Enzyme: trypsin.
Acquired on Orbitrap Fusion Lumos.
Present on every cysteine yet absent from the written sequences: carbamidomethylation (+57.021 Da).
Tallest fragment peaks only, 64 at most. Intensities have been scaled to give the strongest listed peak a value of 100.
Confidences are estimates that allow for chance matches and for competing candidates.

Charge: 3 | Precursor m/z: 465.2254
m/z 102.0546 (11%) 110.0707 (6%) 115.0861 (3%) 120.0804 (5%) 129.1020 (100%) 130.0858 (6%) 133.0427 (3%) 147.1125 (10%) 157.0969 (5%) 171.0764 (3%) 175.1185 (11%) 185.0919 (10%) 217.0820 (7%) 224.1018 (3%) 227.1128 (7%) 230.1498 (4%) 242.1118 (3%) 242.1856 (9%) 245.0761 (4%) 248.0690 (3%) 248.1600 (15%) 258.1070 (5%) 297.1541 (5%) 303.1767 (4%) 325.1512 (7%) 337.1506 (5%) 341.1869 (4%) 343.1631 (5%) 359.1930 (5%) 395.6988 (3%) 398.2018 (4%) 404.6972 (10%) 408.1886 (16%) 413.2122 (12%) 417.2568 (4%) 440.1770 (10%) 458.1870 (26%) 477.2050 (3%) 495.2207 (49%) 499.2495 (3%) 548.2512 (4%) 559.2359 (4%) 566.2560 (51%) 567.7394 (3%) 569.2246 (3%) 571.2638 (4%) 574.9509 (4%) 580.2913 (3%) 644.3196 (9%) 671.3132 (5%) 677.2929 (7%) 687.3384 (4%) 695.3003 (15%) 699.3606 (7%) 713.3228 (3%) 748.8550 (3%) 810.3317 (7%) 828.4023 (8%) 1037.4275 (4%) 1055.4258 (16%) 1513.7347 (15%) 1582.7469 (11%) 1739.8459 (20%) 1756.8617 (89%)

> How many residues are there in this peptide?
It contains 13 residues.

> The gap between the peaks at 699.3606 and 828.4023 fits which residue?
A difference of 129.0417 is observed; it matches glutamate (E), residue mass 129.0426.

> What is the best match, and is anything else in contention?
LKPSGTDEASCTK
Certainty: 99%

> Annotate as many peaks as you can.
{"102.0546": "immonium E", "129.1020": "y1-H2O+", "130.0858": "y1-NH3+", "133.0427": "immonium C(cam)", "147.1125": "y1+", "224.1018": "internal-PSG-H2O", "230.1498": "y2-H2O+", "242.1118": "internal-PSG", "242.1856": "b2+", "248.1600": "y2+", "341.1869": "b7-H2O++", "408.1886": "y3+", "458.1870": "internal-PSGTD", "477.2050": "y4-H2O+", "495.2207": "y4+", "548.2512": "y5-H2O+", "566.2560": "y5+", "567.7394": "y11-H2O++", "677.2929": "y6-H2O+", "695.3003": "y6+", "699.3606": "b7+", "810.3317": "y7+", "828.4023": "b8+", "1037.4275": "y10-H2O+", "1055.4258": "y10+"}

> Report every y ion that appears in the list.
y1, y2, y3, y4, y5, y6, y7 and y10.

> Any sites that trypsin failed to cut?
Zero.